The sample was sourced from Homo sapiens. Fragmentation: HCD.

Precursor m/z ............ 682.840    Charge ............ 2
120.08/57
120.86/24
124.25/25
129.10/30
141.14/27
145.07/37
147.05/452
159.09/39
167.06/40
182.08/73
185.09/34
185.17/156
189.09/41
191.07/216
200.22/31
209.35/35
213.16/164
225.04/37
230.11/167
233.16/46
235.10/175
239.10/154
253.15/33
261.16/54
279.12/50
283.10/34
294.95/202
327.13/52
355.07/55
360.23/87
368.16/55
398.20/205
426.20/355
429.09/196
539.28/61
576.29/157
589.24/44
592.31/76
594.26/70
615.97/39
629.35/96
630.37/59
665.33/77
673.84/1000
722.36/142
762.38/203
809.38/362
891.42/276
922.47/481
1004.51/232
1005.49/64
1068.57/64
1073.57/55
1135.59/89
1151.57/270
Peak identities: y1 182.08; y2 368.16; y4 594.26; y5 722.36; y6 809.38; y7 922.47; y9 1135.59; b2 230.11; b10++ 592.31; y8-NH3 1004.51; b3-NH3 327.13; b4-NH3 426.20; b5-NH3 539.28; p-H2O++ 673.84; int. VL-CO 185.17; int. VL 213.16; imm W 159.09
Proposed peptides:
- QTNVLSKPEWY (90%)
Molecular formula: C63H93N15O19; From protein: RAD50-interacting protein 1 (RINT1, Q6NUQ1); Measured neutral mass: 1363.665 Da; Order not shown by the fragments: Q1-T2, N3-V4, P8-E9